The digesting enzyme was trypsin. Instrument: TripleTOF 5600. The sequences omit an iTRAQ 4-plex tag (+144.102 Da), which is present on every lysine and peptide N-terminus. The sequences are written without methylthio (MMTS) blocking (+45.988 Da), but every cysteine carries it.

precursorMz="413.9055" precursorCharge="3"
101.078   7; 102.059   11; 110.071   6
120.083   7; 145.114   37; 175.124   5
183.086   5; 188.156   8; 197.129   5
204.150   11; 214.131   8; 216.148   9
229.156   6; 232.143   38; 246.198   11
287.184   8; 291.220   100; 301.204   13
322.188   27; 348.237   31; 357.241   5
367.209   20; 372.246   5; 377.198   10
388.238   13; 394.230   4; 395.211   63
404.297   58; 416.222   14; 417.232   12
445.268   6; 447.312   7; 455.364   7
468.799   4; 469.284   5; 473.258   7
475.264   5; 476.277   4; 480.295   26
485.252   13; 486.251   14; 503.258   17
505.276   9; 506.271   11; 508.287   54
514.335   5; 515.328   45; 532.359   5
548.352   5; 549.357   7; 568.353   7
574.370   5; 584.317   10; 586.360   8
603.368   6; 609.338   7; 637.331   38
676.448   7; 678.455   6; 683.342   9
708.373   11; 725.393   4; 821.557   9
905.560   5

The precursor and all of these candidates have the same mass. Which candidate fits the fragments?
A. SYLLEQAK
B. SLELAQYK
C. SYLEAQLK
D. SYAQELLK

C, i.e. SYLEAQLK. b and y ions matched in the spectrum: 4 for A, 2 for B, 8 for C and 4 for D.

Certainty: 99%
Fragment assignments: 204.150 (a_1) | 232.143 (b_1) | 291.220 (y_1) | 367.209 (a_2) | 377.198 (b_2-H2O) | 395.211 (b_2) | 404.297 (y_2) | 480.295 (a_3) | 508.287 (b_3) | 515.328 (y_3-NH3) | 532.359 (y_3) | 586.360 (y_4-NH3) | 609.338 (a_4) | 637.331 (b_4) | 708.373 (b_5)